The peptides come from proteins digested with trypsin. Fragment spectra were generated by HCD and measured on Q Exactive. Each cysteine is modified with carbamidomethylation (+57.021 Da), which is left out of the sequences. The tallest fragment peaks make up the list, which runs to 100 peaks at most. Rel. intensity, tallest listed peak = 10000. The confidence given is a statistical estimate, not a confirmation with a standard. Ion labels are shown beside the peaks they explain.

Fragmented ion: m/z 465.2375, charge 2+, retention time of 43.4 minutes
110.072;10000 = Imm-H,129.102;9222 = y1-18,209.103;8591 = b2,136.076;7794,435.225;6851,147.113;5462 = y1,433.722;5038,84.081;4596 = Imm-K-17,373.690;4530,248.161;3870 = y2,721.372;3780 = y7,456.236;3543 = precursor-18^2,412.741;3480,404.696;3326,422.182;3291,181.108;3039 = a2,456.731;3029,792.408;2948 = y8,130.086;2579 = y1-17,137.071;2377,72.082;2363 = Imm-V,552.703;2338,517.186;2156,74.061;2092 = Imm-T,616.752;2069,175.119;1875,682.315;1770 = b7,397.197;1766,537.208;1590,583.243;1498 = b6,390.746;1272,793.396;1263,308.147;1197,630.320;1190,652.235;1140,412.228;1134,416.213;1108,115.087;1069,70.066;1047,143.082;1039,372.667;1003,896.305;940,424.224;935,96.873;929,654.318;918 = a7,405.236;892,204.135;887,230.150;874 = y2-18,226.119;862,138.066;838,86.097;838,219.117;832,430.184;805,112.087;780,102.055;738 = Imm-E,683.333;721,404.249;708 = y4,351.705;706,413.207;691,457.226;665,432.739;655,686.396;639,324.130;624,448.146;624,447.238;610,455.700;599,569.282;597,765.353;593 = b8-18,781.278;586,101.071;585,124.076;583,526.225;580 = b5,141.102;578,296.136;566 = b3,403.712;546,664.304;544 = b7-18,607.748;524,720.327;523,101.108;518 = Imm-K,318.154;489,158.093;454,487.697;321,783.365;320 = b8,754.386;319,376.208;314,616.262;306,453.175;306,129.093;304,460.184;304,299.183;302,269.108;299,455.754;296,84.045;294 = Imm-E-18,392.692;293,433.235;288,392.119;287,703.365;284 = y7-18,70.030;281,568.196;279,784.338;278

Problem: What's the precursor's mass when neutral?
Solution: Applying (m/z − 1.00728) × 2 yields 928.460 Da.

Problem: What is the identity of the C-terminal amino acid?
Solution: Lysine, written K.

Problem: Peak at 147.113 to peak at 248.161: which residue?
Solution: Here the gap is 101.048, a match for threonine (T) with its residue mass of 101.048.

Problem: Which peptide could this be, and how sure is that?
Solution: HASTEGVTK
Chance of being right: 0.99

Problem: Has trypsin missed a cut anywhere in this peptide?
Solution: No.

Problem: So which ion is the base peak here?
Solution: The ion at m/z 110.072 is Imm-H, corresponding to the immonium ion of histidine.